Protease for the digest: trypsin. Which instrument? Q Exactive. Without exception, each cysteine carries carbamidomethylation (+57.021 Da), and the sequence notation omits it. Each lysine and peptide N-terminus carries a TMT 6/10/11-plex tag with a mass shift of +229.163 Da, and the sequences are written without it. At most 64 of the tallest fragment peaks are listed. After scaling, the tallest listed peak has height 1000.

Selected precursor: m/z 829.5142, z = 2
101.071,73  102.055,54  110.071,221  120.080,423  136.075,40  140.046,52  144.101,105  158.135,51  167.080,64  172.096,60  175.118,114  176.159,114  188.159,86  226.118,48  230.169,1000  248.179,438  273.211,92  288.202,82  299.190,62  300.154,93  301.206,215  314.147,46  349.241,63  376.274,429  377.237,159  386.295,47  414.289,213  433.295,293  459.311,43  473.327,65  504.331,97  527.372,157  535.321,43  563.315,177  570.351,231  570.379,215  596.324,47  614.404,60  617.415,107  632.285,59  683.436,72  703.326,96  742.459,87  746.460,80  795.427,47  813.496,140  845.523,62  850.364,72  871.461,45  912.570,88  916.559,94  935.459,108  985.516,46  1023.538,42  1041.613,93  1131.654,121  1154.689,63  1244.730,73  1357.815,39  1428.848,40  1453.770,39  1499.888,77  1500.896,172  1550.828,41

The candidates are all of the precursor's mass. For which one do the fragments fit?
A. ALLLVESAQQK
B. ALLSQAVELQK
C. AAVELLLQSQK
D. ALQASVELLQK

Select B (ALLSQAVELQK). b and y ions matched to peaks: 9 for A, 18 for B, 5 for C and 9 for D.

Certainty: 99%
Peaks accounted for: 376.274 -> y1 | 504.331 -> y2 | 617.415 -> y3 | 746.460 -> y4 | 845.523 -> y5 | 916.559 -> y6 | 1131.654 -> y8 | 1244.730 -> y9 | 1357.815 -> y10 | 301.206 -> b1 | 414.289 -> b2 | 527.372 -> b3 | 614.404 -> b4 | 742.459 -> b5 | 813.496 -> b6 | 912.570 -> b7 | 1041.613 -> b8 | 1154.689 -> b9 | 273.211 -> a1 | 386.295 -> a2 | 300.154 -> int(AVE) | 101.071 -> immonium Q | 102.055 -> immonium E | 230.169 -> tag ion